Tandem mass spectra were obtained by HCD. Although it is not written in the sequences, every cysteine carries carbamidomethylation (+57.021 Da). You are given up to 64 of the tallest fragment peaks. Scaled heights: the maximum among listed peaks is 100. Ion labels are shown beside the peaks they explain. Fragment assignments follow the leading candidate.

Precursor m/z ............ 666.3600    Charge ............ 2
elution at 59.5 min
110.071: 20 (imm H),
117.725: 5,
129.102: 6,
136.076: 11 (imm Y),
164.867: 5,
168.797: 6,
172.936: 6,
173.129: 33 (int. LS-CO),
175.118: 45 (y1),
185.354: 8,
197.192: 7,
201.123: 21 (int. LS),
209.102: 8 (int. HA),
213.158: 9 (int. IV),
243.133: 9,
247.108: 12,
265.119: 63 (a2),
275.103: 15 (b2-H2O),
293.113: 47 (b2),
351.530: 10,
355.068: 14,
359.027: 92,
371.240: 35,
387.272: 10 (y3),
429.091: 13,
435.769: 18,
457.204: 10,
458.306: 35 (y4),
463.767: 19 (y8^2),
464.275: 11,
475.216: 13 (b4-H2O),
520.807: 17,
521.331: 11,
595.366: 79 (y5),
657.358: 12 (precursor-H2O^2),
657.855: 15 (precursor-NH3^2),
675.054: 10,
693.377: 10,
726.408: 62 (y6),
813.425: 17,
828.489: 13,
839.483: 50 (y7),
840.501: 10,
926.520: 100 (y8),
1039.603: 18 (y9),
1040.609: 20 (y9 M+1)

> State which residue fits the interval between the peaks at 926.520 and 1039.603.
The gap comes to 113.083. The residue that fits is leucine or isoleucine (L/I), residue mass 113.084.

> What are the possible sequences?
EYLSLMHAIVR
Est. probability: 0.99

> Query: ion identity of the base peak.
m/z: 926.520 | Ion: y8 | Description: the last 8 residues (SLMHAIVR), charge 1+

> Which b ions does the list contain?
b2.